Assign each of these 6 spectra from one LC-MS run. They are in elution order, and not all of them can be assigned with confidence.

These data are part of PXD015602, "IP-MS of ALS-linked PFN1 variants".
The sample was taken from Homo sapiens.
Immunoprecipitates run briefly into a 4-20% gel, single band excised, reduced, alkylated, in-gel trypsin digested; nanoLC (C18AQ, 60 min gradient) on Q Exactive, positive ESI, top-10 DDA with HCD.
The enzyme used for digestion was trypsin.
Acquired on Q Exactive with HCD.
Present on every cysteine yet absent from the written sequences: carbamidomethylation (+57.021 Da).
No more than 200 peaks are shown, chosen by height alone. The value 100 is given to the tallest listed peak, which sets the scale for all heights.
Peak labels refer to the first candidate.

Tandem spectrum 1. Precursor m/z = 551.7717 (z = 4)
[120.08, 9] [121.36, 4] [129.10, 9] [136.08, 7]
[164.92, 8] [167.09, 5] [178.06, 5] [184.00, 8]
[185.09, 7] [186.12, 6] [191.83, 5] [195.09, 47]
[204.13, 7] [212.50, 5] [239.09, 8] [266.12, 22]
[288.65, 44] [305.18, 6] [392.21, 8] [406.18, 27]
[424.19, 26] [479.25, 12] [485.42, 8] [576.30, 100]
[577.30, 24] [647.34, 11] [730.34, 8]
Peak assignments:
204.13,y_2+ +GK
305.18,y_3+ +T
392.21,y_4+ +S
479.25,y_5+ +S
576.30,y_6+ +P
288.65,y_6++
647.34,y_7+ +A
195.09,b_2+ +GH
266.12,b_3+ +A
424.19,b_5+ +SA
129.10,y_1-H2O+
186.12,y_2-H2O+
406.18,b_5-H2O+
167.09,a_2+
185.09,int PS
120.08,immonium F
136.08,immonium Y
577.30,y_6+ isotope
Potential peptides:
1. GHASAPYFGKEEPSVAPSSTGK	fairly high, 90%
Bonds covered: 9 of 21; Protein match: NADH dehydrogenase [ubiquinone] 1 alpha subcomplex assembly factor 2 (NDUFAF2, Q8N183); Precursor neutral mass: 2203.058 Da

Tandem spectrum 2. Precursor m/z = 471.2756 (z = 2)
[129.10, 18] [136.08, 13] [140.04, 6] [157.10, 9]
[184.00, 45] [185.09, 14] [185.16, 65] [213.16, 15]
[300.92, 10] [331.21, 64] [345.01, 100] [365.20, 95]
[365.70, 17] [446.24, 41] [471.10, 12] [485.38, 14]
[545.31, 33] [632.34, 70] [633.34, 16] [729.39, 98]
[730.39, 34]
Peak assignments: none
Potential peptides: no peptide assigned
Precursor neutral mass: 940.537 Da

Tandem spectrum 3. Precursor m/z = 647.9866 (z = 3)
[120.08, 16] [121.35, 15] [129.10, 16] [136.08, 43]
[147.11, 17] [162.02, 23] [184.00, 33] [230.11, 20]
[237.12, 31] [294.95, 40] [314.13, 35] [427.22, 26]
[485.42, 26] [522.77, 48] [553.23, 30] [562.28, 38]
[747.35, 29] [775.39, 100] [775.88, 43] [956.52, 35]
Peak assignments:
147.11,y_1+ +K
562.28,y_10++
775.39,y_14++
230.11,b_3+ +GAT
522.77,b_10++
129.10,y_1-H2O+
314.13,int PSE
427.22,int PSEI
120.08,immonium F
136.08,immonium Y
Potential peptides:
1. GATYPSEIPKEDSTTFAK	fairly high, 90%
Bonds covered: 5 of 17; Protein match: LIM domain only protein 7 (LMO7, Q8WWI1); Precursor neutral mass: 1940.938 Da

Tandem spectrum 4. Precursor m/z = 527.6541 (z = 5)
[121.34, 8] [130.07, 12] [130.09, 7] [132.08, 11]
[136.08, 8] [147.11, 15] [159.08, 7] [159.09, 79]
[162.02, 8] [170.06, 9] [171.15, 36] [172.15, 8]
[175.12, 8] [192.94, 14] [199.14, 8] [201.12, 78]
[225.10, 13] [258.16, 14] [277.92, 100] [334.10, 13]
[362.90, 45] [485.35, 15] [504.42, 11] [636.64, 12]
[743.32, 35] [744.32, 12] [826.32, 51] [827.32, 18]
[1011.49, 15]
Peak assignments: none
Potential peptides: no confident match
Precursor neutral mass: 2633.234 Da

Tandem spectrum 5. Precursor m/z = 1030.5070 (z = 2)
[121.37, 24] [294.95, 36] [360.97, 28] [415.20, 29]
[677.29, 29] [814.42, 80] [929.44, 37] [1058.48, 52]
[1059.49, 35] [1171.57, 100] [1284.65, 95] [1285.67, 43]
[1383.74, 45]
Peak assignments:
814.42,y_8+
929.44,y_9+ +D
1058.48,y_10+ +E
1171.57,y_11+ +I
1284.65,y_12+ +L
677.29,b_6+
415.20,int SNNV
1059.49,y_10+ isotope
Potential peptides:
1. FDSNNVVLIEDNGNPVGTR	fairly high, 90%
Bonds covered: 6 of 18; Protein match: Large ribosomal subunit protein uL14m (MRPL14, Q6P1L8); Precursor neutral mass: 2058.999 Da

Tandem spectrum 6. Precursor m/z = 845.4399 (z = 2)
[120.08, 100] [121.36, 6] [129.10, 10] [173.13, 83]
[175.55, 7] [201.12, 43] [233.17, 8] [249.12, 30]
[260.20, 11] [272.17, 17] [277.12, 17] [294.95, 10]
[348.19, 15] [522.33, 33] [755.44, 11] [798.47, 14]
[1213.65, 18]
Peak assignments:
260.20,y_2+ +LK
522.33,y_4+ +YV
798.47,y_6+ +LY
1213.65,y_11+
201.12,b_2+ +SI
348.19,b_3+ +F
129.10,y_1-H2O+
173.13,a_2+
249.12,int FE-CO
277.12,int FE
120.08,immonium F
Potential peptides:
1. SIFEGGATELYYVLK	fairly high, 90%
Bonds covered: 6 of 14; Protein match: LIM domain-binding protein 1 (LDB1, Q86U70); Precursor neutral mass: 1688.865 Da